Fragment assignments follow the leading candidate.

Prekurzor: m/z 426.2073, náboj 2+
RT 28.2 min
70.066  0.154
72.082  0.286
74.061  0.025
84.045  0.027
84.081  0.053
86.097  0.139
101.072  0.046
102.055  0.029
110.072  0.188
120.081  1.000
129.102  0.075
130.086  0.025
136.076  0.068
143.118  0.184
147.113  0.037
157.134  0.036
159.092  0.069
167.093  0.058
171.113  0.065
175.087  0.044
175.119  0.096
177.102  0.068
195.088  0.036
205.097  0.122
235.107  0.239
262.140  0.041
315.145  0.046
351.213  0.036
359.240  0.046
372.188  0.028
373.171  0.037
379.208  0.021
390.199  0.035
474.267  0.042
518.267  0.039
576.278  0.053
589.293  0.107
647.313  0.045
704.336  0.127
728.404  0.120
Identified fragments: 147.113: y1, 262.140: y2, 390.199: y3, 576.278: y4, 647.313: y5, 704.336: y6, 205.097: b2, 129.102: y1-H2O, 130.086: y1-NH3, 372.188: y3-H2O, 373.171: y3-NH3, 177.102: a2, 315.145: internal WQ, 84.045: immonium Q-NH3, 84.081: immonium K-NH3, 101.072: immonium Q, 120.081: immonium F, 159.092: immonium W
ID: FGAWQDK
Probability correct: 0.99
Modifications: none
Calculated mass: 850.3974 Da
Share of listed intensity explained: 48%
Backbone bonds with an ion: 6 of 6
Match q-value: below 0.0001
Source protein: Dipeptidyl-peptidase (MXAN_2498, Q1D9F6)
Position in protein: 625-631
Measured neutral mass: 850.400 Da

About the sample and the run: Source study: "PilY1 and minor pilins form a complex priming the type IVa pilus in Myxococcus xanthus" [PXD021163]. The biological material was derived from Myxococcus xanthus DK 1622. Sample conditions: strain: DK1622 derivative. Digest: trypsin. Which instrument? Q Exactive.